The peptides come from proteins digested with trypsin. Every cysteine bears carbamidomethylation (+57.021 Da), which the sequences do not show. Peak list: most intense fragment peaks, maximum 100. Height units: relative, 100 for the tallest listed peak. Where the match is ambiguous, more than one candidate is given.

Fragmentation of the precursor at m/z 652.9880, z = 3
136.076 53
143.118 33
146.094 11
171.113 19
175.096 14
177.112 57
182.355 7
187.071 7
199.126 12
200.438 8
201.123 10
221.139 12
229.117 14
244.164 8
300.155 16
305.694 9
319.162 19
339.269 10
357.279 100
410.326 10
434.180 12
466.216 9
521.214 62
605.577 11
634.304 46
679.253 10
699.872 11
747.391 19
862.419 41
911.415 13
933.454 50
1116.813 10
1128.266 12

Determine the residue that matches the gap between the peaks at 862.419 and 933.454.
Observed difference: 71.035. Matching residue: alanine (A). Residue mass: 71.037.

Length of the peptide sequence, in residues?
The peptide has 18 residues.

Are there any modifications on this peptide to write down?
No, there is none to report.

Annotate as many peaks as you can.
y3 319.162; y6 634.304; y7 747.391; y8 862.419; y9 933.454; b2 171.113; b8 911.415; a2 143.118; internal DA 187.071; internal LS 201.123; internal LD 229.117; internal LDA 300.155; immonium Y 136.076

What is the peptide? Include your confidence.
GILDADYYLADLLSDGDK (prob. 99%)

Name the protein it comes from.
Putative CagY like protein (BCM300_01076, A0A238GWA0, Helicobacter pylori), residues 213 to 230; number of other genes with the same peptide: 6.

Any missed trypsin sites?
None present.

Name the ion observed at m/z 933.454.
The annotation at m/z 933.454 is y9, which stands for the last 9 residues (ADLLSDGDK), charge 1+.